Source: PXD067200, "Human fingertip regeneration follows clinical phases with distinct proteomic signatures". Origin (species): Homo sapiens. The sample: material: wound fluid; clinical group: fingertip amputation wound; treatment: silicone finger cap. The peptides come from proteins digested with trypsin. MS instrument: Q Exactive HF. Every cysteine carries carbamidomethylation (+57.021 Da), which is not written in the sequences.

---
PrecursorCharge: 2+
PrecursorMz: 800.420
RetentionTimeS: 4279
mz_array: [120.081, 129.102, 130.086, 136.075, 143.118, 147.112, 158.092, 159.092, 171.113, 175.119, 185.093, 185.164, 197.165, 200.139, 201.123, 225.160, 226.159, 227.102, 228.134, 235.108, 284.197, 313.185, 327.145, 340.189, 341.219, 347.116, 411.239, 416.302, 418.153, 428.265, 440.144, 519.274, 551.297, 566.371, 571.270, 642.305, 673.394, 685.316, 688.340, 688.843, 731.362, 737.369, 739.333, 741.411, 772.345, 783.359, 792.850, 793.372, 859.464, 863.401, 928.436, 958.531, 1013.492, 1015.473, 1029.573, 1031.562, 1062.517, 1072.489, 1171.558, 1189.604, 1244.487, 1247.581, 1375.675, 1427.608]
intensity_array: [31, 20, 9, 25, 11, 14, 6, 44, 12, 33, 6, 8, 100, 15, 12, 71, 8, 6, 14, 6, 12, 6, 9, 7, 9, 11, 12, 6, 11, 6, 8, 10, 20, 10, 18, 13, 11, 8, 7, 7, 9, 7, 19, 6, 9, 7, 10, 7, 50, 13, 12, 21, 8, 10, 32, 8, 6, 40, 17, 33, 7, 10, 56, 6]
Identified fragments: 129.102: y1-18, 130.086: y1-17, 143.118: internal AV-28, 147.112: y1, 159.092: imm. W, 171.113: internal AV, 197.165: a2, 225.160: b2, 228.134: internal AVG, 347.116: internal WC, 411.239: b3, 416.302: y3, 418.153: internal WCA, 571.270: b4, 642.305: b5, 673.394: y5, 688.340: y11^2, 688.843: y11^2 iso1, 859.464: y7, 958.531: y8, 1029.573: y9, 1189.604: y10, 1375.675: y11
Hits:
- (+26.02)-VVWCAVGEQELRK [fairly high]
PTMs: an acetaldehyde adduct on the N-terminus
Calculated mass: 1598.8239 Da
Share of listed intensity explained: 55%
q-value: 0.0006
Protein: Lactotransferrin (LTF, P02788)
Location: 364-376